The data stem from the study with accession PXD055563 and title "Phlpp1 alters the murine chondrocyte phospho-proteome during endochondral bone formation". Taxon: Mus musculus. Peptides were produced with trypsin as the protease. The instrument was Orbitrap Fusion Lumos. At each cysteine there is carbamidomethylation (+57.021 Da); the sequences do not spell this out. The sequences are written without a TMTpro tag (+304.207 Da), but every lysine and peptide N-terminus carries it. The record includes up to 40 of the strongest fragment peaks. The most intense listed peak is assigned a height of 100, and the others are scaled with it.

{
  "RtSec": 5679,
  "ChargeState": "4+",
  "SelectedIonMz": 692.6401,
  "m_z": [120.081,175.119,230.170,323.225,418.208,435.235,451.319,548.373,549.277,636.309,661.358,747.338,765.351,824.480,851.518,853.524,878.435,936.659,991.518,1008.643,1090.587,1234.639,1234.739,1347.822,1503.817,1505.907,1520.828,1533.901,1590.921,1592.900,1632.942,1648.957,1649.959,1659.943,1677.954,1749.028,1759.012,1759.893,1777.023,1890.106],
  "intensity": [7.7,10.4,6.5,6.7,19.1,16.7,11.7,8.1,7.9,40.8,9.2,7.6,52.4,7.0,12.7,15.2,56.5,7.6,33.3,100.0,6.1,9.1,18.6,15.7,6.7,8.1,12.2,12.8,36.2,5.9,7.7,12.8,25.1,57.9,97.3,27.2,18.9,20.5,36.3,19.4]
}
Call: RKDPELWGSVLLESNPYR
Estimated confidence: confident
PTMs: only the fixed ones
Chemical formula: C113[13C]14H201N29[15N]4O35
Theoretical neutral mass: 2766.5314 Da
Error: -0.0 ppm
Matched intensity: 85%
Cleavages seen: 13 of 17
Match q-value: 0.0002
Residues whose order the peaks leave open: R1-D3, P4-E5, P16-Y17
Peak assignments: 175.119 [y1], 418.208 [y3-NH3], 435.235 [y3], 549.277 [y4], 636.309 [y5], 747.338 [y6-H2O], 765.351 [y6], 878.435 [y7], 991.518 [y8], 1008.643 [b3], 1090.587 [y9], 1234.639 [y11], 1234.739 [b5], 1347.822 [b6], 1505.907 [a7], 1533.901 [b7], 1590.921 [b8], 1649.959 [a9], 1659.943 [b9-H2O], 1677.954 [b9], 1749.028 [a10], 1759.012 [b10-H2O], 1759.893 [y15], 1777.023 [b10], 1890.106 [b11]